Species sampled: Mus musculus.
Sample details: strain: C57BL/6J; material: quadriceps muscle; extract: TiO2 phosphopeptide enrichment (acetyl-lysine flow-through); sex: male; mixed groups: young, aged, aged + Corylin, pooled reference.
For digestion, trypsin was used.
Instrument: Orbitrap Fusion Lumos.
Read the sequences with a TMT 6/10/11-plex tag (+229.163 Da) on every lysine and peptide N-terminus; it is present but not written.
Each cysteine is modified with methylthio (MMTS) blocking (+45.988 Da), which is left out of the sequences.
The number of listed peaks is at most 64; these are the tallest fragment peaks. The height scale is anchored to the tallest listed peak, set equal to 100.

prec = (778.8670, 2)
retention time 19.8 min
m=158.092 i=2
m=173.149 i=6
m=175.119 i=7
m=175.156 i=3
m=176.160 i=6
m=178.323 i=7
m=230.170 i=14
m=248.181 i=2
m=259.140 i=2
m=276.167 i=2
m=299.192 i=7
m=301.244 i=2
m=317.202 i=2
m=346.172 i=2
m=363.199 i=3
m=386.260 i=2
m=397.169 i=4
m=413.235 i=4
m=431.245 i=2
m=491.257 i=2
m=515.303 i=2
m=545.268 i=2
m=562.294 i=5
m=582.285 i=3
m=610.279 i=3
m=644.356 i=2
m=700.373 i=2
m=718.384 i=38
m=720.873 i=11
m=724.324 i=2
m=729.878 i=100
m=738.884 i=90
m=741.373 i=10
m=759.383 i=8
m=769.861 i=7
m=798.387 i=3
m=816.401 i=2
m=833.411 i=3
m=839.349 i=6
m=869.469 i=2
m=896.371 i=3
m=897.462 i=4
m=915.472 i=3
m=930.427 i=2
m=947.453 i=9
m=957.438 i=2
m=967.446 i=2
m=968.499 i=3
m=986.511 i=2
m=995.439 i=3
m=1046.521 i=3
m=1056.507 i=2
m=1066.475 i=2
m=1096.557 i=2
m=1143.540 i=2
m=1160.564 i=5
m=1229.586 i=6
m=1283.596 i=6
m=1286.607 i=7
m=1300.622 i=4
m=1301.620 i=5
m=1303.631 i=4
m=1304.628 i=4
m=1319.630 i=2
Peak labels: y(1) +R = 175.119, y(2) +T = 276.167, y(3) +S = 363.199, y(4) +Q = 491.257, y(5) +A = 562.294, y(7) +GV = 718.384, y(8) +D = 833.411, y(9) +N = 947.453, y(10) +V = 1046.521, y(11) +N = 1160.564, b(1) +S(+79.97) = 397.169, b(3) +NV = 610.279, b(4) +N = 724.324, b(5) +D = 839.349, b(6) +G = 896.371, b(7) +V = 995.439, b(8) +A = 1066.475, y(1)-NH3 = 158.092, y(2)-NH3 = 259.140, y(3)-NH3 = 346.172, y(5)-NH3 = 545.268, y(7)-H2O = 700.373, y(9)-NH3 = 930.427, y(11)-NH3 = 1143.540, b(2)-H3PO4 = 413.235, b(5)-H3PO4 = 741.373, b(6)-H3PO4 = 798.387, b(7)-H3PO4 = 897.462, b(8)-H3PO4 = 968.499, b(9)-H3PO4 = 1096.557, a(3) = 582.285, a(7) = 967.446, p-H3PO4 2+ = 729.878, p-H2O 2+ = 769.861, whole tag = 230.170
Rank 1: S(+79.97)NVNDGVAQSTR (confidence 99%)
Mods: phosphorylation on S1; Formula: C56[13C]4H103N19[15N]O26P; Error: -0.0 ppm; Matched intensity: 57%; Bond coverage: 11 of 11; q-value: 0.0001; Protein: Triosephosphate isomerase (Tpi1, P17751); Position in protein: 195-206; Species: Mus musculus; Observed mass: 1555.719 Da